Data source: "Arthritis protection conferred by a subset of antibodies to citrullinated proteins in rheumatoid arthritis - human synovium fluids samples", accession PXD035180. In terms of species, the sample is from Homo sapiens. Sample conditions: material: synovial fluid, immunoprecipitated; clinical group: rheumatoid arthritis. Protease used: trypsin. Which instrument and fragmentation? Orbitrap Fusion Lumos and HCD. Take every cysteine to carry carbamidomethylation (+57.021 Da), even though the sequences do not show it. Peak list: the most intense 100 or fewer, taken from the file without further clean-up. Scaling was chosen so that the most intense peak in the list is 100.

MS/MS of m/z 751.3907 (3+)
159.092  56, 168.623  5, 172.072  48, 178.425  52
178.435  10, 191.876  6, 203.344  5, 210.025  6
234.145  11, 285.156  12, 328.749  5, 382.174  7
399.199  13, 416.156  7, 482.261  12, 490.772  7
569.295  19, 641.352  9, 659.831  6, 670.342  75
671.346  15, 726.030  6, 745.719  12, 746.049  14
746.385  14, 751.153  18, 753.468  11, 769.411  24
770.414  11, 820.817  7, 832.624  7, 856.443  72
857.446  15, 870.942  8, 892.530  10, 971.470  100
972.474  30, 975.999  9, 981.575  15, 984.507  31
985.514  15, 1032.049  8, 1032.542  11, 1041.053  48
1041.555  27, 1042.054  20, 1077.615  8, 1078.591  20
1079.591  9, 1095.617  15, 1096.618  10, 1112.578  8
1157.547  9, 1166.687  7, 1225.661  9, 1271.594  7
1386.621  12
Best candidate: [Carbamyl]-QLNLKLLDNWDSVTSTFSK 85%; anything else 15%
Formula: C100H158N26O33
Calculated mass: 2251.1485 Da
Intensity explained: 82%
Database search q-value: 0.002
Organism: Homo sapiens
Measured neutral mass: 2251.150 Da
Residues whose order the peaks leave open: K5-L6, T16-F17, S18-K19
Peak identities:
234.145  y2
482.261  y4
569.295  y5
670.342  y6
769.411  y7
856.443  y8
971.470  y9
1157.547  y10
1271.594  y11
1386.621  y12
870.942  y15²⁺
984.507  y17²⁺
1041.053  y18²⁺
172.072  b1
285.156  b2
399.199  b3
753.468  b6
981.575  b8
1095.617  b9
641.352  b10²⁺
975.999  y17-NH3²⁺
1032.049  y18-H2O²⁺
1032.542  y18-NH3²⁺
382.174  b3-NH3
1077.615  b9-H2O
1078.591  b9-NH3
745.719  prec-NH3³⁺
416.156  int. DNW
159.092  imm W
671.346  y6 iso1
746.049  prec-NH3³⁺ iso1
746.385  prec-NH3³⁺ iso2
770.414  y7 iso1
857.446  y8 iso1
972.474  y9 iso1
1041.555  y18²⁺ iso1
1042.054  y18²⁺ iso2
1079.591  b9-NH3 iso1
1096.618  b9 iso1